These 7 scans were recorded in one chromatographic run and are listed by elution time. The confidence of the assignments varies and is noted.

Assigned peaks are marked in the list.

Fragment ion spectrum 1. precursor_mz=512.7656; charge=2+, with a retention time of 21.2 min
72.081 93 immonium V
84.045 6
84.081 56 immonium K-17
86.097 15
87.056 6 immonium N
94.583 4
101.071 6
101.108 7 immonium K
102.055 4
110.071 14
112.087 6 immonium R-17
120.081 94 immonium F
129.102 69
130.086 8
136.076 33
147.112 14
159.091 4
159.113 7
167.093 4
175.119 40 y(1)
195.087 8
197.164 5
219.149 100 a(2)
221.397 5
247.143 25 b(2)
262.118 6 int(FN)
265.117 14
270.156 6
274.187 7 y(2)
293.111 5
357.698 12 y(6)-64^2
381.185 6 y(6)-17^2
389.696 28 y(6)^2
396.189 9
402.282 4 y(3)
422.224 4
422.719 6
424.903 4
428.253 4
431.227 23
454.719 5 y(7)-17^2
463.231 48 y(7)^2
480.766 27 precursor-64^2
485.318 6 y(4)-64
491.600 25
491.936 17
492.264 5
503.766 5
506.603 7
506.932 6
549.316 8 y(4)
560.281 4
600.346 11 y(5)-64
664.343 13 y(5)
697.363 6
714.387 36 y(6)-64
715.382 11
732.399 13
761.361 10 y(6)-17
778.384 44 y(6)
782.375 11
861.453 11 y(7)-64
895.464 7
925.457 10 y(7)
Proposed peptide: VFNDM[Oxidation]KVR
P(correct): 0.99
Modified residues: oxidation on M5

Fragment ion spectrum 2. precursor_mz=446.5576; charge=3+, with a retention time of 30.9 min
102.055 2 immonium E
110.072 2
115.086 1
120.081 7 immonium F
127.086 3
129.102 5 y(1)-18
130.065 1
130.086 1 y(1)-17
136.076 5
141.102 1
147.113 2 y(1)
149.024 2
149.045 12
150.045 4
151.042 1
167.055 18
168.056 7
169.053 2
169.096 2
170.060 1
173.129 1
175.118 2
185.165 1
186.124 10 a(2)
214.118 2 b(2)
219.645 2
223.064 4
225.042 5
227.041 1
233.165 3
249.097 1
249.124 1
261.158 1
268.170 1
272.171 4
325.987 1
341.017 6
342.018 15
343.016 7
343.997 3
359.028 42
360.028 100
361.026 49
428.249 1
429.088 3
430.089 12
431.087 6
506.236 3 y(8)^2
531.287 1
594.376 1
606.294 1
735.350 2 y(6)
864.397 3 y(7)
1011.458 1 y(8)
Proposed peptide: NVIFEDEEKSK
P(correct): 0.90
Modified residues: none; Organism: Homo sapiens

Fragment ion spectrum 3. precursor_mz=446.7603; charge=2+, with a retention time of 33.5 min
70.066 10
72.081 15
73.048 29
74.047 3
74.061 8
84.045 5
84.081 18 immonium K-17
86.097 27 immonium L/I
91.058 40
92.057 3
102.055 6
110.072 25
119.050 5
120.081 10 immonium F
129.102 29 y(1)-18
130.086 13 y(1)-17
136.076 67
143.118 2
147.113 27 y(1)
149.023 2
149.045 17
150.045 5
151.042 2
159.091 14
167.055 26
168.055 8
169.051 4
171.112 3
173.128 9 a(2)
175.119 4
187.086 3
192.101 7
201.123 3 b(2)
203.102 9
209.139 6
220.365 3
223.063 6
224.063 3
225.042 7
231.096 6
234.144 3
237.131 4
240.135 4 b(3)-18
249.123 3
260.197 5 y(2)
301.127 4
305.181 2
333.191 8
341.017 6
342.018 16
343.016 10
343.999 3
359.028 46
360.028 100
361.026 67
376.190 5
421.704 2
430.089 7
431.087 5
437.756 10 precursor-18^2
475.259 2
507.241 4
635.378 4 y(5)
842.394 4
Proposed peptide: SIGDIFLK
P(correct): 0.55

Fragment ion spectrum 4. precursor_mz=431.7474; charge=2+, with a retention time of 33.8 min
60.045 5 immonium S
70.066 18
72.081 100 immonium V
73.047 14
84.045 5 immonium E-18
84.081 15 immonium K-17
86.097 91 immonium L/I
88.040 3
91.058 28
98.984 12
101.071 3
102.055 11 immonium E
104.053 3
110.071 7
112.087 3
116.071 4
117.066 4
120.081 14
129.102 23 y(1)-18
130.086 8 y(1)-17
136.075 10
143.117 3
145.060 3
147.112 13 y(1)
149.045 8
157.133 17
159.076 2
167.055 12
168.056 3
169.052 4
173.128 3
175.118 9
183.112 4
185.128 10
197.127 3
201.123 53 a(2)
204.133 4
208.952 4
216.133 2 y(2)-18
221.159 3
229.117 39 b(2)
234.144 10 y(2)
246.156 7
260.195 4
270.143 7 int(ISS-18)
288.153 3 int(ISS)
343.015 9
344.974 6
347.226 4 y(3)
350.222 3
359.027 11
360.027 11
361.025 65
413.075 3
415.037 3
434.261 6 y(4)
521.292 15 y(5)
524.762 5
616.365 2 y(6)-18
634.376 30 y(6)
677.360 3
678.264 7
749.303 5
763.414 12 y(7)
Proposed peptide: VEISSLSK
P(correct): 0.99
Modified residues: none; Organism: Homo sapiens

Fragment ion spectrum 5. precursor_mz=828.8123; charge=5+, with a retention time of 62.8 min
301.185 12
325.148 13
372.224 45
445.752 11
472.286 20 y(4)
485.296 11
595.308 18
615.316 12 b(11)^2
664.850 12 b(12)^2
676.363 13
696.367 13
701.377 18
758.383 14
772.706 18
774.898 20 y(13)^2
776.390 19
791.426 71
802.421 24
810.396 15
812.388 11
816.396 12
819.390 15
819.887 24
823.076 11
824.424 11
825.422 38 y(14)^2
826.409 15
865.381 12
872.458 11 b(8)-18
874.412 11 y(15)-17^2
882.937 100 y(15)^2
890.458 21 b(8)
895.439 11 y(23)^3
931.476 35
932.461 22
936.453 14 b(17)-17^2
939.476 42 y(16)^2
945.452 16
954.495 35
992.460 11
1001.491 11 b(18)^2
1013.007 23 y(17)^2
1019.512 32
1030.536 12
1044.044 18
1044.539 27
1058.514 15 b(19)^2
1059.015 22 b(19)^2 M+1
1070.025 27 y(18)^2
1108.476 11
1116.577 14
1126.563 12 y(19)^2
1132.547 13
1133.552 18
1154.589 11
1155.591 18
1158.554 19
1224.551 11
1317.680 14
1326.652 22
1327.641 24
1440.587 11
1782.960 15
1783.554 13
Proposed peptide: HKPELSPTPQNVQTDDTLNFLDTCDLHTEHIKPSLR
P(correct): 0.90
Modified residues: none; Organism: Homo sapiens

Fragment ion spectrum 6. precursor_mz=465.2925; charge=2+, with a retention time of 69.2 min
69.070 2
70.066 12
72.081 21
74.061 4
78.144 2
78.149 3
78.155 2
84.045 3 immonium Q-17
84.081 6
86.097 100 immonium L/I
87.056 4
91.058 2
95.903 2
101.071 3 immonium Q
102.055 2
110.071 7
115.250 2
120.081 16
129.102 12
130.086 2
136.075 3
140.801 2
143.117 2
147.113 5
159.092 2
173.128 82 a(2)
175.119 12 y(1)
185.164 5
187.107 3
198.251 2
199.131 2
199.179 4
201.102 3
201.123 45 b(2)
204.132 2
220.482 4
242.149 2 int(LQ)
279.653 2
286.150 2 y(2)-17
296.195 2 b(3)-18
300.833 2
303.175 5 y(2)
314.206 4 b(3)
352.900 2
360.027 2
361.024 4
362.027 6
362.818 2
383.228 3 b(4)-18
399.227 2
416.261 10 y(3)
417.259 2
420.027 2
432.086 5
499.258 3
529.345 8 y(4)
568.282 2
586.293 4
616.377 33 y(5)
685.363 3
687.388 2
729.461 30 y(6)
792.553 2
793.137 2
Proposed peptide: SLLSILQR
P(correct): 0.99
Modified residues: none; Organism: Homo sapiens

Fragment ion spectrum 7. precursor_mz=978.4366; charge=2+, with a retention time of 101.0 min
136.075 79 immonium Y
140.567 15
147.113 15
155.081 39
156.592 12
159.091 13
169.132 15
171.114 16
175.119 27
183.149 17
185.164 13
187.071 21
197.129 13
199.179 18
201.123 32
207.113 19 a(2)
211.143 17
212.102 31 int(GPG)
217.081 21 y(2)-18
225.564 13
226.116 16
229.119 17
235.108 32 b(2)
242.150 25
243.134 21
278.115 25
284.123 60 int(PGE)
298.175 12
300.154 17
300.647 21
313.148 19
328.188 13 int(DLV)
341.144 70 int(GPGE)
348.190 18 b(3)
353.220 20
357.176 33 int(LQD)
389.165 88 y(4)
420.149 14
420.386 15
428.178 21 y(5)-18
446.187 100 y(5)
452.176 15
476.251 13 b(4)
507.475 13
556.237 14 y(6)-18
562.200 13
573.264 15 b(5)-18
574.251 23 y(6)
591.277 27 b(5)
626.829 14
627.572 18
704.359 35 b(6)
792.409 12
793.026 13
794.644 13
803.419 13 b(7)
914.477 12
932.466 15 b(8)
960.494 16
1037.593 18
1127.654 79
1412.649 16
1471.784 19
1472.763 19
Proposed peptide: AYLQDLVEGMDFQGPGES
P(correct): 0.99
Modified residues: none; Organism: Homo sapiens

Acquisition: The sample is from Homo sapiens. Conditions of this sample: strain: HEK293; material: cell lysate; extract: GFP-Trap affinity pull-down. Enzyme: trypsin. Measured on Q Exactive HF-X (HCD).